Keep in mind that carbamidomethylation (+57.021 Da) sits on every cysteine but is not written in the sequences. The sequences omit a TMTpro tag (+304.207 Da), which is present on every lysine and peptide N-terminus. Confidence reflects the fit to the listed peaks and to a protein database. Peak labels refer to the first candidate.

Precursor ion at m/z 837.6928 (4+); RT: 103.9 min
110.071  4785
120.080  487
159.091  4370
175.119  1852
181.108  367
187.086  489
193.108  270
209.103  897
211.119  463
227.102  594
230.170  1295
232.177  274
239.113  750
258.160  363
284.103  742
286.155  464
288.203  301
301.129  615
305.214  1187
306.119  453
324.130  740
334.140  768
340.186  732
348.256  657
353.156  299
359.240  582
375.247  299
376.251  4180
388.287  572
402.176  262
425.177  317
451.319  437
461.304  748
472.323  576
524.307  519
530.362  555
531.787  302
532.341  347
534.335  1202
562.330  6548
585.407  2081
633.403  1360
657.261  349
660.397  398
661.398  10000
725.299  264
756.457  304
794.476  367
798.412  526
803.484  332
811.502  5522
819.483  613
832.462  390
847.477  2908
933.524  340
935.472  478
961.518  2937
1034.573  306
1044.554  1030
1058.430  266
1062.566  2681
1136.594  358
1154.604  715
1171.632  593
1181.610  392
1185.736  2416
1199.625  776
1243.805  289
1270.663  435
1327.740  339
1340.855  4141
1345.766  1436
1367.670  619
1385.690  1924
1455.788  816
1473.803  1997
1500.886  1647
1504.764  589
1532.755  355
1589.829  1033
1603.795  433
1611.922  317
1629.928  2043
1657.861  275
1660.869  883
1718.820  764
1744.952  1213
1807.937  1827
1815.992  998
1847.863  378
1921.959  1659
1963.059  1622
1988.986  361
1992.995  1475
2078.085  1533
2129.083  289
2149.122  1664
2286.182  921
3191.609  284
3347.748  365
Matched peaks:
  110.071 imm(H)
  120.080 imm(F)
  159.091 imm(W)
  175.119 y1
  181.108 int. HA-CO
  209.103 int. HA
  211.119 int. TH-CO
  227.102 int. PE
  239.113 int. TH
  258.160 int. WV-CO
  286.155 int. WV
  288.203 y2
  301.129 int. WN
  305.214 whole tag
  324.130 int. HAD
  334.140 int. ADF
  340.186 int. PEL
  348.256 a1
  353.156 int. NTH
  359.240 y3
  376.251 b1
  402.176 int. WNT
  425.177 int. THAD
  472.323 y4
  524.307 int. PELLA
  530.362 int. PK
  534.335 a2
  562.330 b2
  585.407 y5
  633.403 a3
  661.398 b3
  756.457 int. PKPE
  794.476 y7-NH3
  811.502 y7
  819.483 a4
  847.477 b4
  933.524 a5
  961.518 b5
  1034.573 a6
  1044.554 b6-H2O
  1062.566 b6
  1171.632 a7
  1181.610 b7-H2O
  1199.625 b7
  1243.805 y8
  1270.663 b8
  1340.855 y9
  1367.670 b9-H2O
  1385.690 b9
  1500.886 y10
  1504.764 a10
  1532.755 b10
  1603.795 b11
  1611.922 y11-H2O
  1629.928 y11
  1718.820 b12
  1744.952 y12
  1815.992 y13
  1847.863 b13
  1963.059 y14
  2078.085 y15
  2149.122 y16
  2286.182 y17
  3347.748 parent
Rank 1: AWVWNTHADFADECPKPELLAIR (prob. 0.99)
PTMs: only the fixed ones
Chemical formula: C141[13C]14H233N35[15N]4O41S
Bond coverage: 21 of 22
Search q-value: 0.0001
Species: Mus musculus
Order not shown by the fragments: P17-E18

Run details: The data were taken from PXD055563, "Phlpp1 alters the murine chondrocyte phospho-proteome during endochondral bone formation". Origin (species): Mus musculus. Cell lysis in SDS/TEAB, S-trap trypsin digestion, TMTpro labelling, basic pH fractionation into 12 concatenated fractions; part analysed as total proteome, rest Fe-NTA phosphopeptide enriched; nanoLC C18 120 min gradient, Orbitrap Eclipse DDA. Sample conditions: material: chondrocytes; extract: total protein (unenriched); fraction: 12. Proteins were subjected to digestion with trypsin.